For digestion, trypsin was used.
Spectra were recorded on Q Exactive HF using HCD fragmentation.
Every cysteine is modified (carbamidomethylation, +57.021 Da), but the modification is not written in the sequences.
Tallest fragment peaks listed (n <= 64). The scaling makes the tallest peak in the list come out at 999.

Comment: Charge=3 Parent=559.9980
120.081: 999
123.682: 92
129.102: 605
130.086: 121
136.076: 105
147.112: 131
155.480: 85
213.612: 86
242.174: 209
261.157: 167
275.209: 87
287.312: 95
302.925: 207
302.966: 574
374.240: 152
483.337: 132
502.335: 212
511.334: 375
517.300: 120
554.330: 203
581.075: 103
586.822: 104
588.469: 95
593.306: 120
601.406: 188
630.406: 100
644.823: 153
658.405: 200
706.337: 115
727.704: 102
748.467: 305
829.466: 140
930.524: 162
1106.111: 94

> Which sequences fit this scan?
LRQIFNGTFVKLNK (firm)

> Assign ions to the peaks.
147.112  y1
261.157  y2
374.240  y3
502.335  y4
601.406  y5
748.467  y6
511.334  b4
658.405  b5
829.466  b7
930.524  b8
129.102  y1-H2O
130.086  y1-NH3
483.337  a4
630.406  a5
554.330  parent-NH3³⁺
120.081  immonium F

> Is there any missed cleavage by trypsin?
Uncut after R2 and K11; total 2.

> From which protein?
Large ribosomal subunit protein uL30 (RPL7, P18124), residues 114 to 127.